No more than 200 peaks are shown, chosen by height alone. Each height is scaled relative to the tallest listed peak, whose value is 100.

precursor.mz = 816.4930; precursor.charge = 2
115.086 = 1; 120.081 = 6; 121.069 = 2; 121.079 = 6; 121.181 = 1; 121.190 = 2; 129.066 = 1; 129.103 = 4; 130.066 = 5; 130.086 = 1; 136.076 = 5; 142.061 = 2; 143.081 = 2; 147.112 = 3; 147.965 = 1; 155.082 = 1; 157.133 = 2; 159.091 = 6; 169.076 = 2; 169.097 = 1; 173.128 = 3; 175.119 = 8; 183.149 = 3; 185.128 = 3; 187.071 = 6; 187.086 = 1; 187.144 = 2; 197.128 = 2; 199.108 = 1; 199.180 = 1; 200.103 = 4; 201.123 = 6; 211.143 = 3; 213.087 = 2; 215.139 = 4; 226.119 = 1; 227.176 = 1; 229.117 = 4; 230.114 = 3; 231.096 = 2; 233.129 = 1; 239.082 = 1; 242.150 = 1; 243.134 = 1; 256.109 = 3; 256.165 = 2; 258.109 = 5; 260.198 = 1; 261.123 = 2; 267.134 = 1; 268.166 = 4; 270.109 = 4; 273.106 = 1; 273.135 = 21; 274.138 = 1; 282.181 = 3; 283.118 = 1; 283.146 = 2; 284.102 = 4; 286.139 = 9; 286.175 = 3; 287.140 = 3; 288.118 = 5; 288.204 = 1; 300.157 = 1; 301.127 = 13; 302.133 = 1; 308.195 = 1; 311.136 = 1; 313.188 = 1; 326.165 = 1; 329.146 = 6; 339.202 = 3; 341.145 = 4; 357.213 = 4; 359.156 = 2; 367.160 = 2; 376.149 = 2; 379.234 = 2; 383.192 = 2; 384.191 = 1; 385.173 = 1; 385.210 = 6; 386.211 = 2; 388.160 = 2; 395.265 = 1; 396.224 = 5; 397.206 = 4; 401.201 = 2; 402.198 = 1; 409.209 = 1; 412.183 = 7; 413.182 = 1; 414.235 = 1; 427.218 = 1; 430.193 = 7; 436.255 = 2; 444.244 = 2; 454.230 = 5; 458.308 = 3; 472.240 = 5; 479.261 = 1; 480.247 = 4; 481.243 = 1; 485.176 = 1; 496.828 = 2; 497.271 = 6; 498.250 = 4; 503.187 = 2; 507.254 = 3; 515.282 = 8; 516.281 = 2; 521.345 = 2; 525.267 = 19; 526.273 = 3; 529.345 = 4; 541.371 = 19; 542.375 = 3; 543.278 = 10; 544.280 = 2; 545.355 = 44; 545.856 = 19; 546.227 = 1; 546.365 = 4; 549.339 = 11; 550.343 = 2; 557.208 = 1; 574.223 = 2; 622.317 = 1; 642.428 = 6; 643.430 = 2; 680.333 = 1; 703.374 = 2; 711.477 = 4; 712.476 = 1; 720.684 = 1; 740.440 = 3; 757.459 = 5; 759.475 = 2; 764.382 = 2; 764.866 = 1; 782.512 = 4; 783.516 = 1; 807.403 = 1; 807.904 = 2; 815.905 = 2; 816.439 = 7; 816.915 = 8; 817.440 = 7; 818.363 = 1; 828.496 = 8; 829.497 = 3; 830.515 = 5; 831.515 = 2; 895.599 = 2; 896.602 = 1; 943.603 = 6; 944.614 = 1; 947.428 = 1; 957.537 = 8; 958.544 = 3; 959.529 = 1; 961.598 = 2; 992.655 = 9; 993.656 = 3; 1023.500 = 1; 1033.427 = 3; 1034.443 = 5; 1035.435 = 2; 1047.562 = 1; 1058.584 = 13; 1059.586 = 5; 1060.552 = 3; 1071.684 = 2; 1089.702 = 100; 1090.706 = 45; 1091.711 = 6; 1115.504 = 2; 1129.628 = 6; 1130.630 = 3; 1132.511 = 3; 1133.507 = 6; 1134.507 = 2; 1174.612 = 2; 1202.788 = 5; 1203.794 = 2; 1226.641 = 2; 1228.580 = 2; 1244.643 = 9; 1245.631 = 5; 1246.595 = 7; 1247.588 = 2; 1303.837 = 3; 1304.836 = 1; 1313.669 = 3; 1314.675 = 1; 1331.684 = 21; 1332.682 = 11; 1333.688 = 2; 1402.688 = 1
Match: AAGETLPPLAGIPLAIK 0.99
Molecular formula: C76H130N18O21 | Intensity explained: 46% | Precursor neutral mass: 1630.971 Da | Order taken from the database: G11-I12, P13-A15
Fragment annotation: 115.086 [a2] | 129.103 [y1-H2O] | 130.086 [y1-NH3] | 143.081 [b2] | 147.112 [y1] | 200.103 [b3] | 242.150 [int LAG] | 258.109 [int AGE] | 260.198 [y2] | 268.166 [int GIP] | 270.109 [int GET-H2O] | 282.181 [int PLA] | 288.118 [int GET] | 308.195 [int LPP] | 311.136 [b4-H2O] | 329.146 [b4] | 339.202 [int PLAG] | 359.156 [int AGET] | 379.234 [int PPLA] | 395.265 [int IPLA] | 401.201 [int GETL] | 402.198 [a5] | 412.183 [b5-H2O] | 413.182 [b5-H2O 13C] | 430.193 [b5] | 436.255 [int PPLAG] | 496.828 [y10++] | 515.282 [a6] | 525.267 [b6-H2O] | 526.273 [b6-H2O 13C] | 541.371 [y5] | 542.375 [y5 13C] | 543.278 [b6] | 544.280 [b6 13C] | 545.355 [y11++] | 545.856 [y11++ 13C] | 549.339 [int PPLAGI] | 550.343 [int PPLAGI 13C] | 622.317 [b7-H2O] | 711.477 [y7] | 712.476 [y7 13C] | 782.512 [y8] | 783.516 [y8 13C] | 895.599 [y9] | 896.602 [y9 13C] | 992.655 [y10] | 993.656 [y10 13C] | 1089.702 [y11] | 1090.706 [y11 13C] | 1091.711 [y11 13C2] | 1202.788 [y12] | 1203.794 [y12 13C] | 1303.837 [y13] | 1304.836 [y13 13C]

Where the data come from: Peptides were generated by digestion with trypsin. Note that the data were acquired on Q Exactive with HCD fragmentation.